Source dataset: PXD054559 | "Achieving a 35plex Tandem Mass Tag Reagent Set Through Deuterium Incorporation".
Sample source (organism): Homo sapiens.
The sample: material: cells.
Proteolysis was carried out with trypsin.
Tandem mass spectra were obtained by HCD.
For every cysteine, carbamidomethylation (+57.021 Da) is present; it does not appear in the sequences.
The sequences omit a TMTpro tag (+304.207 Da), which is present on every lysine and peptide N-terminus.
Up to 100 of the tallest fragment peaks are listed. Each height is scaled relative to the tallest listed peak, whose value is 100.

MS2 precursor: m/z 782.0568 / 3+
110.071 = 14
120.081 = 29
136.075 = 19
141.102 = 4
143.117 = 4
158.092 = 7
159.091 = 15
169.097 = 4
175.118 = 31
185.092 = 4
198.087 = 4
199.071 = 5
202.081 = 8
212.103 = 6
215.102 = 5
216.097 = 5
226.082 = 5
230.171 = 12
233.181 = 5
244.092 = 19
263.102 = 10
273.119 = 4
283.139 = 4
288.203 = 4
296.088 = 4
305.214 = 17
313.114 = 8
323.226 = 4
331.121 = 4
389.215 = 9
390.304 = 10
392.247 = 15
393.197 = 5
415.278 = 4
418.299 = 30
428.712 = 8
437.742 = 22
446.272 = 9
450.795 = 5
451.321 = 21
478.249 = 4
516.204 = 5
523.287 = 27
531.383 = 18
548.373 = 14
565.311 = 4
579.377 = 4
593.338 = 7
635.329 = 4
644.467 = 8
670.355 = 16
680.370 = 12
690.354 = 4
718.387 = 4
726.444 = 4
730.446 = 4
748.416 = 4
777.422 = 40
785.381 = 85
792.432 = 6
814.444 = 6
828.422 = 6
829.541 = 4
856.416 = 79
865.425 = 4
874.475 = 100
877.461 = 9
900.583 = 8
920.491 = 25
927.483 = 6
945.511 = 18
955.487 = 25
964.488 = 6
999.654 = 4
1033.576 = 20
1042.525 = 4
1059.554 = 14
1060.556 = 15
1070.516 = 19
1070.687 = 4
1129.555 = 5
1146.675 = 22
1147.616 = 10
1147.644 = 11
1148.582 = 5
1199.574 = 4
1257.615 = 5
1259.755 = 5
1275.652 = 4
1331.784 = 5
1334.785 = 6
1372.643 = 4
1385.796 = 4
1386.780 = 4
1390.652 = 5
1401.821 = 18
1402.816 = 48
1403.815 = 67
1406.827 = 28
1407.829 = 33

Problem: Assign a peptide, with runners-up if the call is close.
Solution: SMFDAVDQSNAPPSFGTLR, very strong

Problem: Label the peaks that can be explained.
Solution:
immonium F 120.081
internal-AP-CO 141.102
y1-NH3 158.092
internal-AP 169.097
y1 175.118
internal-PS 185.092
internal-QS-H2O 198.087
internal-SN 202.081
internal-VD 215.102
internal-QS 216.097
internal-DQ 244.092
internal-FD 263.102
internal-SNA 273.119
internal-NAP 283.139
y2 288.203
intact tag 305.214
internal-DQS-H2O 313.114
internal-DQS 331.121
y7 2+ 389.215
b1 392.247
y8 2+ 437.742
y4 446.272
b2 523.287
y5 593.338
b3 670.355
y6 680.370
y7 777.422
b4 785.381
a5 828.422
b5 856.416
y8 874.475
y9 945.511
b6 955.487
y10-NH3 1042.525
y10 1059.554
y10 iso1 1060.556
b7 1070.516
y11-NH3 1129.555
y12-NH3 1257.615
y13-NH3 1372.643

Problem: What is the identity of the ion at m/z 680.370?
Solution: mz=680.370; ion=y6; description=the last 6 residues (SFGTLR), charge 1+